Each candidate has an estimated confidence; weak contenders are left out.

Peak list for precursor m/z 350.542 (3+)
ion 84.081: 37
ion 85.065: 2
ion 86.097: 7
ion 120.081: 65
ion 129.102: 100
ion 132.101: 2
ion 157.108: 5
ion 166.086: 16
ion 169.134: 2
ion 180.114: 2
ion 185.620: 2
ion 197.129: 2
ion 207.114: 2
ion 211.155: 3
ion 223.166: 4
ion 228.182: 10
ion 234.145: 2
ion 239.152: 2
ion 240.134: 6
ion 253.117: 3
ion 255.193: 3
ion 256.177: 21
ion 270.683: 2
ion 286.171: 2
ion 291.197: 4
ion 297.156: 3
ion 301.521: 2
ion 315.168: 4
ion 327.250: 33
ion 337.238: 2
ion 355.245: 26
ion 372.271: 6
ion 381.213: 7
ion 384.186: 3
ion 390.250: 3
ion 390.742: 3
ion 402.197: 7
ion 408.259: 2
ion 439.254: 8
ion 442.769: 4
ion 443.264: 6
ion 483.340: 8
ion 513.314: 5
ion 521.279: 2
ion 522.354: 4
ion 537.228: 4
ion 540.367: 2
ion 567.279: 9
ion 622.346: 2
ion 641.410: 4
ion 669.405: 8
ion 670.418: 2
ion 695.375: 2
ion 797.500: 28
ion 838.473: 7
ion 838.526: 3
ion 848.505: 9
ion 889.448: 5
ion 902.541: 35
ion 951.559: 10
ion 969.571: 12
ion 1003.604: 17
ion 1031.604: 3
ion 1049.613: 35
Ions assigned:
imm(K-NH3) 84.081
b2-NH3++ 120.081
y1 166.086
a2 228.182
b2-NH3 239.152
y2 253.117
b2 256.177
b5++ 270.683
int KGE-H2O 297.156
int KGE 315.168
a3 327.250
b3-H2O 337.238
b3 355.245
y3 381.213
b7-H2O++ 390.250
b7-NH3++ 390.742
int GEKS 402.197
b8++ 442.769
int KGEK 443.264
b4 483.340
b5-H2O 522.354
y5 567.279
a6 641.410
b6 669.405
y6 695.375
b7 797.500
prec 1049.613
Shortlist:
- RVVKGEKSF	99%
PTMs: none | Chemical formula: C47H80N14O13 | Calculated mass: 1048.6029 Da | Share of listed intensity explained: 55% | Bonds covered: 7 of 8 | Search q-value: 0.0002 | From protein: Major vault protein (MVP, Q14764) | Location: 300-308 | Protein's organism: Homo sapiens | Measured neutral mass: 1048.604 Da

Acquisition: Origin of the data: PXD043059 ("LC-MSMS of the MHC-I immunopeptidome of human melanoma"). Taxonomy: Homo sapiens. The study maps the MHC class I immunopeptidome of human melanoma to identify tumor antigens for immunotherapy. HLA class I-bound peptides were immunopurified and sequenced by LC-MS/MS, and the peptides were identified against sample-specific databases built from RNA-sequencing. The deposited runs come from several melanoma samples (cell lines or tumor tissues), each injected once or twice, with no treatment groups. Sample details: extract: MHC class I immunoprecipitated peptides. Note that the peptides were measured with no protease digestion. Which instrument? orbitrap.